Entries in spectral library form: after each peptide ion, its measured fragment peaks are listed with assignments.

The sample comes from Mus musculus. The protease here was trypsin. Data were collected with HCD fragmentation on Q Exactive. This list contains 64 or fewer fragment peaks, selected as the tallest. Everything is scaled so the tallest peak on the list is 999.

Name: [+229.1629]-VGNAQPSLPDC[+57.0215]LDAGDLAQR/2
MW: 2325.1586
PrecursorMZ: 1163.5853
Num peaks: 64
101.071 45 immonium Q
112.087 61 immonium R-NH3
116.071 57
154.061 36
158.092 59 y1-NH3
167.081 57 internal PS-H2O
172.072 33 internal GN
175.119 335 y1
176.160 51
185.092 38 internal PS
186.153 49
188.160 119
200.103 33 internal AQ
213.087 33 internal PD
226.119 20 internal QP
230.158 21
230.170 999 cleaved tag
230.182 19
244.092 36 internal DAG
268.140 57
269.124 65
286.151 134 y2-NH3
301.244 307 a1
303.177 36 y2
329.238 348 b1
340.160 36
373.117 50 internal PDC[+57.0215]
374.214 81 y3
376.276 19
386.260 187 b2
389.148 37 internal DC[+57.0215]L
403.287 38
455.281 65
470.273 53 y4-NH3
472.307 203 a3
487.298 935 y4
500.303 712 b3
543.345 345 a4
571.340 565 b4
588.367 409
601.228 79 internal PDC[+57.0215]LD
602.326 37 y5
654.378 21
659.347 39 y6
671.403 313 a5
682.374 60 b5-NH3
699.398 777 b5
730.383 659 y7
844.314 34
845.407 69 y8
855.489 60 a7
865.473 64 b7-H2O
883.481 200 b7
950.558 35
968.571 118 a8
978.554 65 b8-H2O
979.343 18
984.118 18
996.567 169 b8
1118.524 202 y10
1155.073 39 prec-NH3++
1208.647 35 b10
1330.603 142 y12
1627.776 126 y15
How sure: firm

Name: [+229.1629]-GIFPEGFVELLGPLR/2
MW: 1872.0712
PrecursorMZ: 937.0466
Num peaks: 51
110.072 64
116.071 54
120.081 312 immonium F
121.376 38
136.076 164
145.842 37
148.602 43
155.082 91 internal GP
158.093 42 y1-NH3
175.119 170 y1
183.149 54
186.153 47
188.160 78
201.735 39
230.171 704 cleaved tag
247.198 72
259.197 84 a1
287.192 999 b1
346.614 44
368.228 62 y3-NH3
371.153 42
372.281 654 a2
376.276 59
400.276 871 b2
425.252 171 y4-NH3
458.964 48
463.267 50
475.273 54
490.025 42
519.351 206 a3
547.346 289 b3
668.448 243 y6
773.443 81 b5
825.199 44
830.463 52 b6
831.463 74
906.500 64
977.523 88 b7
1100.648 56 y10
1101.652 92
1146.962 58
1205.640 74 b9
1236.306 52
1268.180 55
1319.729 54
1326.749 69 y12
1327.752 284
1473.817 78 y13
1474.812 94 y13 13C
1715.945 89
1718.934 63
How sure: firm

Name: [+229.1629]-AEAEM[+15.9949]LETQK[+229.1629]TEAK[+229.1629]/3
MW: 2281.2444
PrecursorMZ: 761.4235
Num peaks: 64
120.081 52
156.123 23
173.150 73
175.157 23
176.160 49
186.154 83
188.160 110
213.087 64
230.171 999 cleaved tag
273.212 105 a1
301.208 196 b1
301.244 26
313.245 22
376.276 249 y1
402.255 80 a2
430.251 276 b2
447.313 394 y2
501.288 149 b3
530.284 25
576.356 69 y3
581.864 82 y6++
587.796 146
602.335 100 a4
630.329 266 b4
632.388 128 y7++
633.377 102
652.386 56
659.393 61 y4-H2O
677.403 193 y4
692.724 49
696.909 27 y8++
711.414 78
713.367 160 b5-CH4SO
716.731 57
725.751 53
726.076 44
729.404 26
734.083 55
739.757 81
740.090 823 prec-CH4SO+++
740.356 23
756.751 43
771.433 50
794.969 100
821.955 23
826.456 78 b6-CH4SO
845.451 25 b11-NH3++
859.495 24
886.478 96
895.007 54
895.145 24
919.824 54
920.492 42
922.500 44
955.494 150 b7-CH4SO
959.518 22
960.026 55
1009.561 22
1022.061 58
1022.561 131
1030.567 62
1031.069 212
1031.569 337
1034.665 40 y5
How sure: firm

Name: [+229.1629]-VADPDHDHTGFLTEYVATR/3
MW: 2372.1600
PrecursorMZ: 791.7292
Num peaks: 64
110.072 430 immonium H
116.071 19
120.081 33 immonium F
136.076 42 immonium Y
156.077 19
158.093 27 y1-NH3
175.119 113 y1
176.160 18
188.160 28
193.108 23
195.077 29
225.098 36 internal DH-CO
230.170 336 cleaved tag
231.097 20 internal TE
235.083 40
236.067 19
239.114 43 internal HT
245.181 147
253.093 190 internal DH
259.141 21 y2-NH3
276.166 21 y2
301.244 95 a1
329.239 155 b1
330.177 19 y3-NH3
332.135 21
343.255 20
347.204 41 y3
350.146 45 internal PDH
372.142 50
372.281 25 a2
376.276 34
390.152 25 internal HDH
394.160 21 internal TEY
396.116 21
400.276 127 b2
417.303 27
443.318 36
446.273 21 y4
447.163 44
465.173 80 internal DPDH
490.239 52 b7++
505.319 28
514.301 28
515.303 999 b3
558.767 20 b8++
574.237 21
584.222 17
602.233 29 internal PDHDH
609.336 99 y5
688.850 28 y12-H2O++
689.352 38 y12-H2O++ 13C
727.383 178 b5
738.377 28 y6
839.427 71 y7
864.446 18 b6
912.430 17
952.511 65 y8
979.467 57 b7
1099.579 30 y9
1156.601 115 y10
1257.648 86 y11
1258.651 88 y11 13C
1394.709 30 y12
1395.713 32 y12 13C
How sure: firm

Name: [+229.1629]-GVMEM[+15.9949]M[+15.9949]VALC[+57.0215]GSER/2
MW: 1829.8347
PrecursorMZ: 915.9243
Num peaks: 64
112.087 23 immonium R-NH3
158.093 52 y1-NH3
175.119 245 y1
188.160 58
230.171 246 cleaved tag
259.198 46 a1
287.080 16
287.192 299 b1
304.163 41 y2
358.266 296 a2
376.276 25
386.261 262 b2
406.713 25
431.189 18 y4-NH3
448.216 80 y4
456.247 25
489.306 25 a3
517.302 191 b3
560.342 20
591.221 46 y5-NH3
608.244 41 y5
618.349 116 a4
646.344 193 b4
662.254 18
676.802 17
721.331 44 y6
729.381 102 b5-CH4SO
758.409 63
792.366 76 y7
806.924 52
808.910 75
812.417 85
828.421 23
830.915 34
831.404 17
838.916 24
839.422 50
842.925 17
843.417 48
851.437 22
851.927 999
852.513 23
857.475 25
862.905 20
874.917 20
876.413 51 b6-CH4SO
883.930 100 prec-CH4SO++
889.433 17
891.436 66 y8
911.486 74
974.469 93 y9-CH4SO
982.525 100
1046.519 17 b8-CH4SO
1057.510 90
1186.551 50
1317.588 63
1318.592 65
1473.672 49
1528.708 23
1530.723 23
1544.717 39
1545.721 93
1546.732 107
1547.727 113
How sure: firm

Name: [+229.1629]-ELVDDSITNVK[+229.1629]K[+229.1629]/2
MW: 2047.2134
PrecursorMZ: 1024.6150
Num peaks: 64
100.097 18
113.847 17
156.123 59
158.136 25
159.133 56
173.150 54
175.119 20
175.157 27
176.160 63
186.153 61
188.160 99
230.170 999 cleaved tag
248.181 25
313.244 54
331.218 191 a1
359.213 580 b1
376.276 328 y1
413.116 19
422.535 16
444.302 133 a2
460.261 21
472.297 428 b2
473.330 46
524.353 28
543.370 54 a3
570.382 74
571.365 200 b3
624.408 154 y7++
656.662 18
681.922 92 y8++
686.392 357 b4
730.427 17 y9-H2O++
733.534 236 y2
801.419 334 b5
816.943 21
832.602 75 y3
837.483 26
870.440 19 b6-H2O
872.534 17
888.453 104 b6
899.226 17
945.548 16
946.050 21
946.547 57
946.644 109 y4
978.823 26
987.569 20
1001.528 20 b7
1015.602 20 prec-H2O++
1016.100 105 prec-NH3++
1016.614 35
1047.697 102 y5
1090.679 18
1161.775 20
1216.629 25 b9
1247.806 158 y7
1362.841 102 y8
1477.854 74 y9
1690.013 20 y11
1690.969 18
1876.080 18
1891.097 49
1892.074 49
1894.082 50
How sure: firm